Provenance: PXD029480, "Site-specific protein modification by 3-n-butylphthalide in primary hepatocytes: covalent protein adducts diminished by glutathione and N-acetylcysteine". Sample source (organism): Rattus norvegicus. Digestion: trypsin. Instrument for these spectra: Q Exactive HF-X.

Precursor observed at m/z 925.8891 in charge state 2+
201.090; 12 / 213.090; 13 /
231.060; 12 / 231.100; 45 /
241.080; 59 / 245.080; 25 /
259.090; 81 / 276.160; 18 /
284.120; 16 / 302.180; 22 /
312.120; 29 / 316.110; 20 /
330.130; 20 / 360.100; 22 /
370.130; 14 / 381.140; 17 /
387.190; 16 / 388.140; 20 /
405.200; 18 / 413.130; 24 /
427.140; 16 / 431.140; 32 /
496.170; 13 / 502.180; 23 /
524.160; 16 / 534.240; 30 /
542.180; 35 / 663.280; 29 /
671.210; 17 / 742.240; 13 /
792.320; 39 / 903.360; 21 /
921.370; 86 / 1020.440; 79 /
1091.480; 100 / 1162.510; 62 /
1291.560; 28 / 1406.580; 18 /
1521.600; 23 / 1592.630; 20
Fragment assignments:
231.100  a2
241.080  b2-H2O
259.090  b2
276.160  y2
370.130  b3-H2O
387.190  y3-H2O
388.140  b3
405.200  y3
431.140  internal GDEE
534.240  y4
663.280  y5
792.320  y6
903.360  y7-H2O
921.370  y7
Ranked matches:
1. EEEKNKGDEEEEEEK 90%
Elemental formula: C73H115N19O37; Monoisotopic mass: 1849.7701 Da; Error: -3.5 ppm; Intensity explained: 42%; Backbone bonds with an ion: 8 of 14; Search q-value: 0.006; Residues the ladder does not order: K4-D8, E14-K15